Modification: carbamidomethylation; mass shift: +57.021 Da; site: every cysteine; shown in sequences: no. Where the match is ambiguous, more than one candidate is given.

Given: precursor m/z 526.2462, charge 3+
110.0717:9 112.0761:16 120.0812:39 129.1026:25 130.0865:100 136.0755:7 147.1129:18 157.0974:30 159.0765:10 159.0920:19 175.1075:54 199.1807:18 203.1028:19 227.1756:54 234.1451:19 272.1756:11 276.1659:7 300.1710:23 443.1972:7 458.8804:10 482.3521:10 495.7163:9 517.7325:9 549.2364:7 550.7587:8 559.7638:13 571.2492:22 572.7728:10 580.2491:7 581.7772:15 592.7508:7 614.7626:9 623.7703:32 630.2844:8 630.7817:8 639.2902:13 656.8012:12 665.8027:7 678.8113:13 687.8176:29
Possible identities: {"TTPDTVIPFGFESK and a calcium ion in place of two protons (+37.947 Da), position not fixed by the fragments": "low, 40%"}
Measured neutral mass: 1575.717 Da
Ion assignments: y1 (147.1129) | y2 (234.1451) | y10^2 (581.7772) | y11^2 (639.2902) | y12^2 (687.8176) | y12^3 (458.8804) | b2 (203.1028) | y1-18 (129.1026) | y1-17 (130.0865) | y10-18^2 (572.7728) | y11-18^2 (630.2844) | y11-17^2 (630.7817) | y12-18^2 (678.8113) | a2 (175.1075) | immonium F (120.0812)

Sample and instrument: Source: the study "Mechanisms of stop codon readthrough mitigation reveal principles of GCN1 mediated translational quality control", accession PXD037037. Species listed for the study: Caenorhabditis elegans and Homo sapiens. Digest: trypsin. Spectra were recorded on Q Exactive HF using HCD fragmentation.